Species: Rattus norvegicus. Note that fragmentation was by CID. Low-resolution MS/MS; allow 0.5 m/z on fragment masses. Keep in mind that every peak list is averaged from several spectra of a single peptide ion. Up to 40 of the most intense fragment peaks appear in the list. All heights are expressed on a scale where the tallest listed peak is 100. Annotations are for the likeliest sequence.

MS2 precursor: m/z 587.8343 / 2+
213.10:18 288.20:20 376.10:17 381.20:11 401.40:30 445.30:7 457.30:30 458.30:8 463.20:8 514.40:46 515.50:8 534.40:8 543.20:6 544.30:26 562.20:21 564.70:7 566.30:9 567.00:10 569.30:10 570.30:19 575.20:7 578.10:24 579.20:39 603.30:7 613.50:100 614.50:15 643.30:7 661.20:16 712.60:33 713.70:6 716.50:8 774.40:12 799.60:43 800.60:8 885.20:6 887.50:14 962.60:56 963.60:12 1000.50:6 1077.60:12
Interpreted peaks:
y2: 288.20
y3: 401.40
y4: 514.40
y5: 613.50
b6: 562.20
b7: 661.20
b8: 774.40
b9: 887.50
b10: 1000.50
b7-H2O: 643.30
a5: 463.20
a6: 534.40
y10++ or b6-H2O: 544.30
prec-H2O++: 579.20
y4 M+1: 515.50
y5 M+1: 614.50
Proposed sequence: SC(cam)AATAVLLLR
Certainty: high
Formula: C50H91N15O15S
Order not fixed by the main ion series: S1-A6